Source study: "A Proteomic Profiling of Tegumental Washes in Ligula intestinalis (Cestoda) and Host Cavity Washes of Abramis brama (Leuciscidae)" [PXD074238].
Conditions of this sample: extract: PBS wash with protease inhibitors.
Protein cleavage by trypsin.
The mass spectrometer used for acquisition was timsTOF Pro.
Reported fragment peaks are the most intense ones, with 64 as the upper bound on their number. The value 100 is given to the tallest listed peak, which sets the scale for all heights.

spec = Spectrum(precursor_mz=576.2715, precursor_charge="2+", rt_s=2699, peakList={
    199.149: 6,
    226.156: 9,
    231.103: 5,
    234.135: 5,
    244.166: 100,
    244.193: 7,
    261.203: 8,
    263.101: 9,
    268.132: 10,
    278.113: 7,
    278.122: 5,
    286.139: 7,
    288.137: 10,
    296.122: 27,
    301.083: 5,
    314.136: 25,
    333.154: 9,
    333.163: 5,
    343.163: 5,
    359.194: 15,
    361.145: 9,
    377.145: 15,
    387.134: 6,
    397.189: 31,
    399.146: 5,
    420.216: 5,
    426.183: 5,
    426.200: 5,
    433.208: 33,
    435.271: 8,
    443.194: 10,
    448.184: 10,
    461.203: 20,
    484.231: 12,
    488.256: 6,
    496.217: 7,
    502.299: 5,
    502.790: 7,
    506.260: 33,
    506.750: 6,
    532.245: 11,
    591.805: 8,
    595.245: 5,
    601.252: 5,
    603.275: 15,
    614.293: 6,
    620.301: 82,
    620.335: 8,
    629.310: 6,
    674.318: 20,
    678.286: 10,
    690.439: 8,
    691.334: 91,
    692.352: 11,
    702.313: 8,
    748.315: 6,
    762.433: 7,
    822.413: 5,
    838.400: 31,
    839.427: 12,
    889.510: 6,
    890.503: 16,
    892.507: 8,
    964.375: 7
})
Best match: (pyro)-QTTFANFDPK
Probability: 0.99
Alternatives: nothing close
Mods: cyclisation to pyroglutamate on the N-terminus | Chemical formula: C53H74N12O17 | Calculated mass: 1150.5295 Da | Error: -0.9 ppm | Intensity explained: 63% | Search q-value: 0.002 | Stretches of unproven order: Q1-T3, P9-K10
What each peak is: 226.16 [y2-H2O+]; 244.17 [y2+]; 263.10 [int(FD)]; 286.14 [a3+]; 296.12 [b3-H2O+]; 314.14 [b3+]; 333.15 [int(FAN)]; 359.19 [y3+]; 377.15 [int(NFD)]; 433.21 [a4+]; 443.19 [b4-H2O+]; 448.18 [int(ANFD)]; 461.20 [b4+]; 488.26 [y4-H2O+]; 506.26 [y4+]; 532.25 [b5+]; 603.28 [y5-NH3+]; 620.30 [y5+]; 674.32 [y6-NH3+]; 691.33 [y6+]; 838.40 [y7+]